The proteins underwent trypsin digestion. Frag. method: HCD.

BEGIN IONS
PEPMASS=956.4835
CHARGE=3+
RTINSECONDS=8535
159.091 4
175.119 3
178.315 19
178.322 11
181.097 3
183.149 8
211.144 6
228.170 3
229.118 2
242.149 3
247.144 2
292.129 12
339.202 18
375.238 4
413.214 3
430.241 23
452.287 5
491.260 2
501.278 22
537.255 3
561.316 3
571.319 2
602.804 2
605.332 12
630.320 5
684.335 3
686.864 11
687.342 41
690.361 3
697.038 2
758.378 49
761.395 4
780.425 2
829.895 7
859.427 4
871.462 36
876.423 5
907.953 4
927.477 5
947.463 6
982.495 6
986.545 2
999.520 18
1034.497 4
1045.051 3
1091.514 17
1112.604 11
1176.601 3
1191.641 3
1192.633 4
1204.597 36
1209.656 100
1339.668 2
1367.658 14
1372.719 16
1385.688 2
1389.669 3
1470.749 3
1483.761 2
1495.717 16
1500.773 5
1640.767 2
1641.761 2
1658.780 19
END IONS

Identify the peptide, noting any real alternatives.
KFVWEADASGLYQYPLQLAGEAPTGR, 0.98

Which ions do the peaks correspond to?
1209.656 [y12], 758.378 [y8], 687.342 [y7], 1204.597 [b11], 871.462 [y9], 430.241 [y4], 501.278 [y5], 1658.780 [b14], 339.202 [internal-PLQ], 999.520 [y10], 1091.514 [b10], 1372.719 [y13], 1495.717 [b13], 1367.658 [b12], 605.332 [y12(2+)], 292.129 [internal-YQ], 686.864 [y13(2+)], 1112.604 [y11], 183.149 [internal-PL-CO], 829.895 [b14(2+)], 947.463 [b8], 211.144 [internal-PL], 982.495 [y10-NH3], 1500.773 [y14], 630.320 [y6], 876.423 [b7], 452.287 [internal-PLQL], 159.091 [Imm-W], 761.395 [b6], 1034.497 [b9], 375.238 [b3], 1192.633 [y12-NH3], 690.361 [b5], 242.149 [internal-LQ], 1176.601 [a11], 537.255 [b10-H2O(2+)], 413.214 [y4-NH3], 684.335 [b12(2+)], 175.119 [y1], 561.316 [b4], 1191.641 [y12-H2O], 602.804 [b11(2+)], 491.260 [y10-H2O(2+)], 1483.761 [y14-NH3], 1641.761 [b14-NH3], 1339.668 [a12], 1640.767 [b14-H2O], 247.144 [internal-FV]

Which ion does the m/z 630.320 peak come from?
The annotation at m/z 630.320 is y6, which stands for the last 6 residues (EAPTGR), charge 1+.

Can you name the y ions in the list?
y1, y4, y5, y6, y7, y8, y9, y10, y11, y12, y13 and y14.

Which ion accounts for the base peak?
m/z 1209.656 = y12; the last 12 residues (PLQLAGEAPTGR), charge 1+.